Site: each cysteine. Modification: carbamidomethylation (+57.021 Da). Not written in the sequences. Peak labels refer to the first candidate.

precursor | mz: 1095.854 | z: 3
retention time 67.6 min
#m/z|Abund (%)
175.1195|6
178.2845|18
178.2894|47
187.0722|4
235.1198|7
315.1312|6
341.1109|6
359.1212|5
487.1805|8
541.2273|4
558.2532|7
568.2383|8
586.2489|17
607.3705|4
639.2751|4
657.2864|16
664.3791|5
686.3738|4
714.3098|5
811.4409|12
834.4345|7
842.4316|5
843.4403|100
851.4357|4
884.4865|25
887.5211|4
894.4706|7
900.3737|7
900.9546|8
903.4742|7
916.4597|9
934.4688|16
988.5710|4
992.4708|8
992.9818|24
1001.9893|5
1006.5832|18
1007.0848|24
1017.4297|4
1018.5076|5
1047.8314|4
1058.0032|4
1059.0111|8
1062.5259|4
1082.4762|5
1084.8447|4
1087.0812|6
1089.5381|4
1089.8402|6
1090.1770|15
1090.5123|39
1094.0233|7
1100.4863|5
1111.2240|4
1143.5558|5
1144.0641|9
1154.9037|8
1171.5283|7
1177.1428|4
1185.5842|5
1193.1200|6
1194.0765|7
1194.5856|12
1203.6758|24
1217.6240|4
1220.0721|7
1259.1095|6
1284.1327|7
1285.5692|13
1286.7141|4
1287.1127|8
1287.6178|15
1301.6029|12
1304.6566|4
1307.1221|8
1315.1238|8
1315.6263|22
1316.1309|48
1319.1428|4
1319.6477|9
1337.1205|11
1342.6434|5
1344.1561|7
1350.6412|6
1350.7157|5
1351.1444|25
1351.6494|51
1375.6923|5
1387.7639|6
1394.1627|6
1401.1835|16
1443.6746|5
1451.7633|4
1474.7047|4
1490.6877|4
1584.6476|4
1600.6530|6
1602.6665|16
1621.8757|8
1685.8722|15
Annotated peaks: no assignments
Peptide matches: unidentified

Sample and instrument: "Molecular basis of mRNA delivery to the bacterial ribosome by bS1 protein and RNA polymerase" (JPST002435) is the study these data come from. Source organism: Escherichia coli. Recorded for this sample: fraction: peptide SEC fraction 7. The enzyme used for digestion was trypsin. Recorded with HCD fragmentation (instrument: Orbitrap Fusion Lumos).